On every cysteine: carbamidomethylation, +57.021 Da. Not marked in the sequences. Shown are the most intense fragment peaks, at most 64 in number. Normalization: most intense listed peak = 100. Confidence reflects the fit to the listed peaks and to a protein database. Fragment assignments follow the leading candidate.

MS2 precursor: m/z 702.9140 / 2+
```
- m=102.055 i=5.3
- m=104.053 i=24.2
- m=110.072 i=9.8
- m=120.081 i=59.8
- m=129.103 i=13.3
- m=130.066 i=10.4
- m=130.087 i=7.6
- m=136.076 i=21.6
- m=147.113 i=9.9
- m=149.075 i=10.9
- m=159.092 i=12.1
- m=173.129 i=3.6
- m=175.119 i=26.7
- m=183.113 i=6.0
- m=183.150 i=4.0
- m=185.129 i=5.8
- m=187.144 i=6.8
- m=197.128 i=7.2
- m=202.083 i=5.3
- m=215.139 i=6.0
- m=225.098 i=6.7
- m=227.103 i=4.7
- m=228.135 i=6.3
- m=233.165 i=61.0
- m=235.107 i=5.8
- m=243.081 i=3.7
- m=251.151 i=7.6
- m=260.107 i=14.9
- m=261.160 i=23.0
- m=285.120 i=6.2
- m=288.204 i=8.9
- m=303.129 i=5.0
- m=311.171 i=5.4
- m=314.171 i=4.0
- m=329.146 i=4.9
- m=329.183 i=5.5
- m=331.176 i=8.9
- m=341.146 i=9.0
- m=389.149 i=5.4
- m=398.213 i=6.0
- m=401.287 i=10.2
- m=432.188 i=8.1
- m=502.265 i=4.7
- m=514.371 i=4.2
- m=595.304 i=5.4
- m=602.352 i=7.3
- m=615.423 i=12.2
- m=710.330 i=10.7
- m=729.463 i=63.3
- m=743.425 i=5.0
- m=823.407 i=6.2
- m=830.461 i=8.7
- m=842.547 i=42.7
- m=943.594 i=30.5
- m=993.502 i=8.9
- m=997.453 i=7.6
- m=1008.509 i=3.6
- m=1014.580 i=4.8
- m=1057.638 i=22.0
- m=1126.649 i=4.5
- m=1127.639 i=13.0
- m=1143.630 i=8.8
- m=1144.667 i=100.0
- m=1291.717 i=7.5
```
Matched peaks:
y1 175.12
y2 288.20
y3 401.29
y4 514.37
y5 615.42
y6 729.46
y7 842.55
y8 943.59
y9 1057.64
y10 1144.67
b2 261.16
y10-NH3 1127.64
a2 233.17
int TI-CO 187.14
int TI-H2O 197.13
int SN 202.08
int TI 215.14
int IN 228.14
int FS 235.11
int SNT-H2O 285.12
int SNT 303.13
int NTI-H2O 311.17
int NTI 329.18
imm F 120.08
Rank 1: IFSNTINTIIIR
Certainty: 0.99
Could also be: -
PTMs: none; Theoretical neutral mass: 1403.8136 Da; Backbone bonds with an ion: 10 of 11; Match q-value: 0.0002; Protein: leucine--tRNA ligase (Tb11.02.1210, Q386D9); Residues: 806-817; Protein's organism: Trypanosoma brucei

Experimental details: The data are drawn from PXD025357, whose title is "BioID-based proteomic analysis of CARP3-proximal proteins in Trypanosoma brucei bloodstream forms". The sample is from Trypanosoma brucei. Sample conditions: material: cells; time: bloodstream form. The protease here was trypsin. The instrument was Q Exactive. Note that fragments of known charge are reported as if singly charged.